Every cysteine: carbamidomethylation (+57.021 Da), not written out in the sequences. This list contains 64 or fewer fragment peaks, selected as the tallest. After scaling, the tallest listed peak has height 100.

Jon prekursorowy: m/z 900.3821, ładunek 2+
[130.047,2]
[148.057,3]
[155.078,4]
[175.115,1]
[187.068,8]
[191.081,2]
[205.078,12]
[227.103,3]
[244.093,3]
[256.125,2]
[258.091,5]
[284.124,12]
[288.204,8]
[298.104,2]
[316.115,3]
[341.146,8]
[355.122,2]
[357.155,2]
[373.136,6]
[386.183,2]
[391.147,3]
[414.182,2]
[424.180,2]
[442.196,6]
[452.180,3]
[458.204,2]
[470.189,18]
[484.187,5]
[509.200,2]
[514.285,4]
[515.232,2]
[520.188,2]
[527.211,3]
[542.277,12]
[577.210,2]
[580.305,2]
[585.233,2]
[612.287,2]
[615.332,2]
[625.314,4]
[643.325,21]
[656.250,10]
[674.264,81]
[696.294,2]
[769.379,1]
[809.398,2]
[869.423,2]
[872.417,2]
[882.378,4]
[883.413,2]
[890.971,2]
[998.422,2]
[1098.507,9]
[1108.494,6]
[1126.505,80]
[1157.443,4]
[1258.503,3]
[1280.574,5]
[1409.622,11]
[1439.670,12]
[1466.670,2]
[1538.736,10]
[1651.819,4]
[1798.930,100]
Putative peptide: KGPCVTPCPEPGEGEGE, very strong
Mods: only the fixed ones
Protein's organism: Streptomyces rimosus
Neutral mass: 1798.750 Da
Order taken from the database: K1-V5, P7-E10, G14-E17
Ion assignments: int PE at 227.103, int GEG at 244.093, int PC at 258.091, int EPG at 284.124, y3-18 at 316.115, int PGEG at 341.146, y4-18 at 373.136, y4 at 391.147, int GPCV at 414.182, b8-17^2 at 442.196, int PCVT at 458.204, int PGEGE at 470.189, int PCPE at 484.187, a5 at 514.285, y5 at 520.188, int PGEGEG at 527.211, b5 at 542.277, y6 at 577.210, b11^2 at 612.287, a6 at 615.332, b6-18 at 625.314, b6 at 643.325, y7-18 at 656.250, y7 at 674.264, a10 at 1098.507, b10-18 at 1108.494, b10 at 1126.505, y11 at 1157.443, y12 at 1258.503, b12 at 1280.574, b13 at 1409.622

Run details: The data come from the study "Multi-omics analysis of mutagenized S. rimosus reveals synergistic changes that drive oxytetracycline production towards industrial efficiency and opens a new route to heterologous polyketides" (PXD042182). Material from Streptomyces rimosus subsp. rimosus was analysed. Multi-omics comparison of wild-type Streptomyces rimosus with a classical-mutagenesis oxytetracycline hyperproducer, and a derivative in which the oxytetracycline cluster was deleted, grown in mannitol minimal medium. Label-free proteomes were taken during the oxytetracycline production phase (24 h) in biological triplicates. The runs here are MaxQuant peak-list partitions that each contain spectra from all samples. Conditions of this sample: material: cells. enzyme=trypsin. Mass spectrometer: Q Exactive HF. Processing: isotope clusters collapsed and converted to charge 1; other peaks left as measured.